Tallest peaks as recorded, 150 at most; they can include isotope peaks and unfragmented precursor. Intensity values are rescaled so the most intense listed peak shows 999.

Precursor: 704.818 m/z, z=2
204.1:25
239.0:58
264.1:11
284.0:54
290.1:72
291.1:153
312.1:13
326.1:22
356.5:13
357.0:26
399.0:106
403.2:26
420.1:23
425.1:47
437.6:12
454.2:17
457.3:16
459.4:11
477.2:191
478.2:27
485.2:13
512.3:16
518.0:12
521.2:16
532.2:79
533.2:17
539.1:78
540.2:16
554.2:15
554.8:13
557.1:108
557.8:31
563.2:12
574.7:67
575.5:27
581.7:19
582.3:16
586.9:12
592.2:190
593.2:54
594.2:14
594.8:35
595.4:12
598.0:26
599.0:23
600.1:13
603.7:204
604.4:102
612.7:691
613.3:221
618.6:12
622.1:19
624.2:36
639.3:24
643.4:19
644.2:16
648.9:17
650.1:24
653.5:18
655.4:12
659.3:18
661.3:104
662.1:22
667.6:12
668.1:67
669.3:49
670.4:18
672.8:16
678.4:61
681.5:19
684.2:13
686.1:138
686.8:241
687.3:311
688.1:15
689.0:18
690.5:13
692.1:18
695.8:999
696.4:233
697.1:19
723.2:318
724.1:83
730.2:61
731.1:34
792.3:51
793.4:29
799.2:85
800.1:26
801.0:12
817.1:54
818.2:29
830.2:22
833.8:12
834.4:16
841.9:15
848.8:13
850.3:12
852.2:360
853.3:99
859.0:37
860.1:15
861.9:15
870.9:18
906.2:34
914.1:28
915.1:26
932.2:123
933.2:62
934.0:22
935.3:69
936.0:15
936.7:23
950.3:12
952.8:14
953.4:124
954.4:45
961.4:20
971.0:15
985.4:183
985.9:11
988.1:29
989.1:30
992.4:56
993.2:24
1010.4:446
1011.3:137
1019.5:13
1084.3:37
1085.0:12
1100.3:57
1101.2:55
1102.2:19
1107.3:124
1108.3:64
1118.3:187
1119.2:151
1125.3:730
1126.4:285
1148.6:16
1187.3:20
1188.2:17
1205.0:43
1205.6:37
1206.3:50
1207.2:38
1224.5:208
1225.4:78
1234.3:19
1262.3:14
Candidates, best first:
1. ALVDGTEMDGESGK (near certain, 99%)
PTMs: none
Calculated mass: 1407.6188 Da
Intensity explained: 63%
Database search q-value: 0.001
Protein match: PUA domain protein (VNG_2646C, Q9HM93)
Neutral mass: 1407.621 Da
Annotated peaks:
695.8	precursor-H2O^2
1125.3	y11
612.7	y12^2
1010.4	y10
852.2	y8
723.2	y7
1126.4	y11 isotope
1224.5	y12
603.7	y12-H2O^2
477.2	y5
592.2	y6
1118.3	b11
291.1	y3
1119.2	b11 isotope
1011.3	y10 isotope
1107.3	y11-H2O
953.4	y9
932.2	b9
557.1	b6
399.0	b4
853.3	y8 isotope
799.2	b8-H2O
724.1	y7 isotope
1225.4	y12 isotope
539.1	b6-H2O
935.3	y9-H2O
933.2	b9 isotope
1100.3	b11-H2O
992.4	y10-H2O
593.2	y6 isotope
1206.3	y12-H2O
954.4	y9 isotope
1207.2	y12-H2O isotope
1205.6	b12
478.2	y5 isotope
403.2	y4-NH3
800.1	b8-H2O isotope
204.1	y2
420.1	y4
540.2	b6-H2O isotope

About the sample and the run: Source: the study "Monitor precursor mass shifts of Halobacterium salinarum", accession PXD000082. Organisms in this study: Halobacterium salinarum and Homo sapiens. Cells lysed; gas vesicles removed by flotation and ultracentrifugation (GV-depleted lysate); proteins trypsin-digested, C18 spin-column cleanup; LC-MS/MS on LTQ-Orbitrap XL, SEQUEST search. Sample conditions: strain: NRC-1; material: gas vesicle-depleted cell lysate; medium: complex Halobacterium medium with trace metals (CM+). The enzyme used for digestion was trypsin. The method of fragmentation was CID. Fragment masses are of low resolution, good to about 0.5 m/z.